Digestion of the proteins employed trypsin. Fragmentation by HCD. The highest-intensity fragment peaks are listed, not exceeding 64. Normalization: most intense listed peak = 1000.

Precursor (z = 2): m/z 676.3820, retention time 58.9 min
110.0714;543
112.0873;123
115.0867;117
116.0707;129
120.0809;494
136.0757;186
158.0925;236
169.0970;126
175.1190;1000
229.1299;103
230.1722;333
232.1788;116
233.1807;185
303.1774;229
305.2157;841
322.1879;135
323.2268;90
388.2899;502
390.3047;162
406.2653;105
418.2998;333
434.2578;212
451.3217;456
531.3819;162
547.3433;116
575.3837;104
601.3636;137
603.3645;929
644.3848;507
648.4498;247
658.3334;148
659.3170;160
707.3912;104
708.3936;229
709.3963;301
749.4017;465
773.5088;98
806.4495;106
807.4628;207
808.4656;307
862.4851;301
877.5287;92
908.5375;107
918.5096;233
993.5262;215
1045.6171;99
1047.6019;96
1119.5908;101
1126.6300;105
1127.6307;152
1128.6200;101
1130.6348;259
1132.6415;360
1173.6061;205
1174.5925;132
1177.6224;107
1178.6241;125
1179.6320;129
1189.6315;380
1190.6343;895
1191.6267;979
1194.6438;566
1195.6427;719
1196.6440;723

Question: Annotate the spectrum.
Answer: y1 (175.1190) | y5 (603.3645) | y8 (918.5096) | b1 (434.2578) | b2 (547.3433) | b4 (749.4017) | b5 (862.4851) | b6 (993.5262) | y1-NH3 (158.0925) | y2-NH3 (229.1299) | a1 (406.2653) | imm(R-NH3) (112.0873) | tag ion (305.2157)

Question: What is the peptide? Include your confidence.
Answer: [TMTpro]-EISDLMLAR (near certain)

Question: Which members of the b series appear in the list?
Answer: b1, b2, b4, b5 and b6.

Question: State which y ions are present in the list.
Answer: y1, y5 and y8.

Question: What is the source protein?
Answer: Rho guanine nucleotide exchange factor 11 (ARHGEF11, O15085), residues 808 to 816.